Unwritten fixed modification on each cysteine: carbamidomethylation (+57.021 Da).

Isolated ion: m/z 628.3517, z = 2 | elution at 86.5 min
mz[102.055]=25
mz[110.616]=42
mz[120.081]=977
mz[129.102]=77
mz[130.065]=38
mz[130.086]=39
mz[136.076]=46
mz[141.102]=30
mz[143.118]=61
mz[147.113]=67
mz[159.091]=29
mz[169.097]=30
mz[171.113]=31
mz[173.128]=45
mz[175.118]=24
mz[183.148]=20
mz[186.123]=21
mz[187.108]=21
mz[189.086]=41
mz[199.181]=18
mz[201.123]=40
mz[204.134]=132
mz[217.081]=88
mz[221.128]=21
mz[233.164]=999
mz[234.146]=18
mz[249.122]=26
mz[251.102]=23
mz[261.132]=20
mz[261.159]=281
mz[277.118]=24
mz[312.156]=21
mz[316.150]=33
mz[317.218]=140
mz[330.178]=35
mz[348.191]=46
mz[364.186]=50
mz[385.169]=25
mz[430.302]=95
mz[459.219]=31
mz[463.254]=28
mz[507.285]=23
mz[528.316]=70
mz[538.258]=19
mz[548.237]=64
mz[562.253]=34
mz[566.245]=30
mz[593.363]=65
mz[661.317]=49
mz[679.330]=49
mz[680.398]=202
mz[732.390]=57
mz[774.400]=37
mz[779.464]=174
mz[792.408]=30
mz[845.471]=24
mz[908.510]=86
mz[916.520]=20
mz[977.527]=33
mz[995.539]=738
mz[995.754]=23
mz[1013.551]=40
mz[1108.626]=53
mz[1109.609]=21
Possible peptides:
1. FLSEVSYLLGK 99%
Theoretical neutral mass: 1254.6860 Da | Precursor error: +2.3 ppm | Backbone bonds with an ion: 10 of 10 | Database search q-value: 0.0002 | Order taken from the database: none
Ions assigned:
ion	m/z
E immonium	102.06
F immonium	120.08
y1-18	129.10
y1-17	130.09
Y immonium	136.08
LG-28 internal	143.12
y1	147.11
LG internal	171.11
LS-28 internal	173.13
y2-18	186.12
y2-17	187.11
SE-28 internal	189.09
LS internal	201.12
y2	204.13
SE internal	217.08
a2	233.16
SY internal	251.10
b2	261.16
SEV internal	316.15
y3	317.22
b3-18	330.18
b3	348.19
SYL internal	364.19
y4	430.30
b4-18	459.22
VSYL internal	463.25
y5	593.36
y6	680.40
y7	779.46
y8	908.51
y9-18	977.53
y9	995.54
y10	1108.63

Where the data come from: Species sampled: Marchantia polymorpha. Conditions of this sample: run type: fraction series; material: thallus with rhizoids; pooled conditions: Tak-1, Tak-2, Mpfer-1, Mpmri-1; extract: strong cation exchange fractionation; fraction: SCX fraction 6. The proteins were cleaved with trypsin. Spectra were acquired by HCD fragmentation; the instrument was Q Exactive Plus.